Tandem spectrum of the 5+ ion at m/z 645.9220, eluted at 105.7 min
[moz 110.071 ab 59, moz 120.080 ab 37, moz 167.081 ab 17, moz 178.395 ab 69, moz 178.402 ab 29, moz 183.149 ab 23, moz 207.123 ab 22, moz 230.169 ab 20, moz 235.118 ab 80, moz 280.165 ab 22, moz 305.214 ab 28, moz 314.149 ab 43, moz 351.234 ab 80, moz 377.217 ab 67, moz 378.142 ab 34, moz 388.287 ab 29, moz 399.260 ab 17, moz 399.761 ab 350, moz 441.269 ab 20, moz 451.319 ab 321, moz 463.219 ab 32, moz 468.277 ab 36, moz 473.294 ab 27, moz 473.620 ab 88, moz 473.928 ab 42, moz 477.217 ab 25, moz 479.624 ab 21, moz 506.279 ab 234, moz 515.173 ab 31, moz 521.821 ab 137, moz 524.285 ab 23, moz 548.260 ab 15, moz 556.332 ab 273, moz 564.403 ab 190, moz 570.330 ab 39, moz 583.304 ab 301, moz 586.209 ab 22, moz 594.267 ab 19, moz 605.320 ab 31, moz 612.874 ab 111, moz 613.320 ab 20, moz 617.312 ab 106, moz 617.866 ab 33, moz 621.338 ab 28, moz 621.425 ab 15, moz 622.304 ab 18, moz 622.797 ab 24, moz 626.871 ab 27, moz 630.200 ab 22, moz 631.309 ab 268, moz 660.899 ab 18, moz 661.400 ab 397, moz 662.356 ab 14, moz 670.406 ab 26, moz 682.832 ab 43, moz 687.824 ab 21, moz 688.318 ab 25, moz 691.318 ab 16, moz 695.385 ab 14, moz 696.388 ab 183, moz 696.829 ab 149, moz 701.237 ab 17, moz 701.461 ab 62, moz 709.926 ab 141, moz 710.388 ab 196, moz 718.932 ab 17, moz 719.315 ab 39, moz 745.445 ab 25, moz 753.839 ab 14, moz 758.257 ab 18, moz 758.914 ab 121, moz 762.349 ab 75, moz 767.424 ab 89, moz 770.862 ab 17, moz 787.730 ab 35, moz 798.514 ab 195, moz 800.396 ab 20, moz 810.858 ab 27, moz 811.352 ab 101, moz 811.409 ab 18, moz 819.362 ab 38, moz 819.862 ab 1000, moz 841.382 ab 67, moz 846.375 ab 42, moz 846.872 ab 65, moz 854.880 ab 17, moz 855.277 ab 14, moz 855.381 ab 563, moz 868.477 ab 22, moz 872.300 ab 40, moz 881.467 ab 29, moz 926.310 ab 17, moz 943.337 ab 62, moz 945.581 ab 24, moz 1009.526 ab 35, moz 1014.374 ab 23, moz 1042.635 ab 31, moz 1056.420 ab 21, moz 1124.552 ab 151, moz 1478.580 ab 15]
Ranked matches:
#1 [TMTpro]-YDLANQDHMMDAPPLS[Phospho]PFPHIK[TMTpro] (0.99)
Formula: C130[13C]14H220N31[15N]4O42PS2; Matched intensity: 82%; Bonds covered: 20 of 21; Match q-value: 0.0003; Precursor neutral mass: 3224.574 Da; Residues the ladder does not order: P14-L15
Annotated peaks: 451.319 y1, 564.403 y2, 701.461 y3, 351.234 y3++, 798.514 y4, 399.761 y4++, 945.581 y5, 473.294 y5++, 1042.635 y6, 521.821 y6++, 605.320 y7++, 710.388 y9++, 473.928 y9+++, 758.914 y10++, 506.279 y10+++, 468.277 b1, 583.304 b2, 696.388 b3, 767.424 b4, 881.467 b5, 1009.526 b6, 1124.552 b7, 631.309 b8++, 696.829 b9++, 762.349 b10++, 819.862 b11++, 855.381 b12++, 556.332 y7-H3PO4++, 612.874 y8-H3PO4++, 661.400 y9-H3PO4++, 709.926 y10-H3PO4++, 745.445 y11-H3PO4++, 868.477 y13-H3PO4++, 622.304 b8-H2O++, 622.797 b8-NH3++, 687.824 b9-H2O++, 688.318 b9-NH3++, 753.839 b10-NH3++, 810.858 b11-H2O++, 811.352 b11-NH3++, 846.375 b12-H2O++, 846.872 b12-NH3++, 207.123 internal-PH-CO, 235.118 internal-PH, 378.142 internal-PLS[Phospho], 515.173 internal-DHMM, 719.315 internal-PPLS[Phospho]PF, 110.071 H immonium, 120.080 F immonium, 305.214 tag ion

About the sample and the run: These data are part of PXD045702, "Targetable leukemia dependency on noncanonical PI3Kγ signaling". Species: Homo sapiens. Conditions of this sample: extract: phosphopeptide enrichment (Fe-NTA). The protein sample was treated with trypsin for digestion. How were the spectra acquired? On Orbitrap Fusion Lumos, using HCD.